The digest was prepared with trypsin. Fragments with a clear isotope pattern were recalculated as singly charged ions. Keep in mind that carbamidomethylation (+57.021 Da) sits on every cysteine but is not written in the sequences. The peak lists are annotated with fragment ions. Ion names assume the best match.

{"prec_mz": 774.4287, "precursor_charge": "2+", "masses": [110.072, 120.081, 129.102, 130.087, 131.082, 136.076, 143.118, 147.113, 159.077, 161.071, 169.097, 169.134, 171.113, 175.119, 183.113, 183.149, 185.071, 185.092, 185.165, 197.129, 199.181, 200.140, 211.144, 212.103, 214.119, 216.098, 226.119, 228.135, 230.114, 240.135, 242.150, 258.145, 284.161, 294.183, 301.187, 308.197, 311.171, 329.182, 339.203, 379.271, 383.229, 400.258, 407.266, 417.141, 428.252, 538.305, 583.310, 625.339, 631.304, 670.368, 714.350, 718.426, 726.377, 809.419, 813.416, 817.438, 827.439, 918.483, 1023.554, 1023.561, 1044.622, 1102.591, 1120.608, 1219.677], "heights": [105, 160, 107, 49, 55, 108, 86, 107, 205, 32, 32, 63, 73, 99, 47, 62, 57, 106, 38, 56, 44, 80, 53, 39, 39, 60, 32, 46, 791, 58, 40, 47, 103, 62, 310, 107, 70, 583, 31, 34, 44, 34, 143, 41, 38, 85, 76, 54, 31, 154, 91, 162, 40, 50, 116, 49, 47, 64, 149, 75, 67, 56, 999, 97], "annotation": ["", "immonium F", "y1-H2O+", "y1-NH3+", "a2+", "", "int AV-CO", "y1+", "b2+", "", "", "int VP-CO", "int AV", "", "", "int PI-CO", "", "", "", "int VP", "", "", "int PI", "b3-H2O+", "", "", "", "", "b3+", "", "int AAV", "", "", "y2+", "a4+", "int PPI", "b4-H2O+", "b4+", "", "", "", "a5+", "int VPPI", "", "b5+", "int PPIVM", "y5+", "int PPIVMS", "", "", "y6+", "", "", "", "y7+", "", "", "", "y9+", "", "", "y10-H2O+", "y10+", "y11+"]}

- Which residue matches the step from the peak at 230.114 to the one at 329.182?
  The interval measures 99.068 and matches valine (V), residue mass 99.068.

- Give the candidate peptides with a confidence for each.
  SAAVVPPIVMSTTFK (prob. 0.99)

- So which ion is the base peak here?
  The peak at m/z 1120.608 is the ion y10+, which here means the last 10 residues (PPIVMSTTFK), charge 1+.

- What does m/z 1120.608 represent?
  Identity of m/z 1120.608: y10+ - the last 10 residues (PPIVMSTTFK), charge 1+.

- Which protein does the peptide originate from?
  cystathionine gamma-lyase (LOC118272150, A0A2H1VG61, Spodoptera frugiperda), residues 29 to 43.

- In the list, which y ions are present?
  y1, y2, y5, y6, y7, y9, y10 and y11.